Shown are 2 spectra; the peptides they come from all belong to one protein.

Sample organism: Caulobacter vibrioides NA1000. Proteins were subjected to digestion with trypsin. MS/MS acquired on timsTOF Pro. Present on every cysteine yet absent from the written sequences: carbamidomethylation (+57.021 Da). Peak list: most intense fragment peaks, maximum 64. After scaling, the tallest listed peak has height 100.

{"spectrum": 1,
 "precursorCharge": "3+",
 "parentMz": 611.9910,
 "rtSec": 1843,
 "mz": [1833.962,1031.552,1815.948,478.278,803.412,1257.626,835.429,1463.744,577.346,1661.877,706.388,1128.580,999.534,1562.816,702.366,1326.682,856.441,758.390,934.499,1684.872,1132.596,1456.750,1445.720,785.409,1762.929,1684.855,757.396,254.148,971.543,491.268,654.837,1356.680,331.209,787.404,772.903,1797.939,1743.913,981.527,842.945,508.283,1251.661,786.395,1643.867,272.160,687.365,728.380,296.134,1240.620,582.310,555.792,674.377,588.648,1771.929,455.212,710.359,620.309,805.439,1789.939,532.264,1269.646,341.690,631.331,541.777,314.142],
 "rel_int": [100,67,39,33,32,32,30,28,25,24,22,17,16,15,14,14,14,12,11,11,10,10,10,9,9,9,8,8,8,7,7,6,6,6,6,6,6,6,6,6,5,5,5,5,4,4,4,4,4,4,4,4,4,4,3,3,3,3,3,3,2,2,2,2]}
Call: ATVVHGHTPVEEVFVGR
Chance of being right: 99%
Peak labels: 1833.962 -> precursor, 1031.552 -> y9, 478.278 -> y4, 803.412 -> b8, 1257.626 -> b12, 835.429 -> y7, 1463.744 -> y13, 577.346 -> y5, 1661.877 -> y15, 706.388 -> y6, 1128.580 -> b11, 999.534 -> b10, 1562.816 -> y14, 702.366 -> b7, 1326.682 -> y12, 934.499 -> y8, 1132.596 -> y10, 1445.720 -> y13-H2O, 785.409 -> b8-H2O, 1762.929 -> y16, 254.148 -> b3-H2O, 971.543 -> a10, 491.268 -> b10-H2O++, 654.837 -> y12-H2O++, 1356.680 -> b13, 331.209 -> y3, 772.903 -> y14-H2O++, 981.527 -> b10-H2O, 508.283 -> b5, 1251.661 -> y11-H2O, 1643.867 -> y15-H2O, 272.160 -> b3, 296.134 -> internal GHT, 555.792 -> b11-H2O++, 674.377 -> a7, 455.212 -> internal PVEE, 620.309 -> b12-H2O++, 1269.646 -> y11

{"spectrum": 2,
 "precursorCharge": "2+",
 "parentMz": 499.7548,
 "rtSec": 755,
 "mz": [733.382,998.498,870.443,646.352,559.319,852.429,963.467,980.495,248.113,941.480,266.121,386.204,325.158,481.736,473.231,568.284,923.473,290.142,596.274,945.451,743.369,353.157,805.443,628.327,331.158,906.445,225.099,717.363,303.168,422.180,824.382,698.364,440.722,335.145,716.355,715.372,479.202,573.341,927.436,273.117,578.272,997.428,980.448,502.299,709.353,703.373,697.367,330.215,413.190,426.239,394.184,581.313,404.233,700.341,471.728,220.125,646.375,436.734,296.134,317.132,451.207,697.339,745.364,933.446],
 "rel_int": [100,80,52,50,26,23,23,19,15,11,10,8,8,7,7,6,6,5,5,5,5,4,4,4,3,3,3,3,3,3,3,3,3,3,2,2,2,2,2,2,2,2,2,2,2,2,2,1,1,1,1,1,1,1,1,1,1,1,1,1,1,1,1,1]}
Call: GAHSSGVIDR
Chance of being right: 99%
Peak labels: 733.382 -> y7, 998.498 -> precursor, 870.443 -> y8, 646.352 -> y6, 559.319 -> y5, 852.429 -> y8-H2O, 248.113 -> b3-H2O, 941.480 -> y9, 266.121 -> b3, 386.204 -> y3-NH3, 568.284 -> a7, 923.473 -> y9-H2O, 290.142 -> y2, 596.274 -> b7, 353.157 -> b4, 331.158 -> internal SSGV, 225.099 -> internal HS, 422.180 -> b5-H2O, 824.382 -> b9, 335.145 -> b4-H2O, 716.355 -> y7-NH3, 715.372 -> y7-H2O, 479.202 -> b6-H2O, 273.117 -> y2-NH3, 578.272 -> b7-H2O, 502.299 -> y4, 709.353 -> b8, 296.134 -> internal AHS

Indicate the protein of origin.
Metallophosphatase family protein (CCNA_00167, A0A0H3C3X6).

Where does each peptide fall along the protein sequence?
GAHSSGVIDR (75-84), ATVVHGHTPVEEVFVGR (217-233).

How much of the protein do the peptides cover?
Of the 269 residues in the protein, the peptides cover 27, or 10%.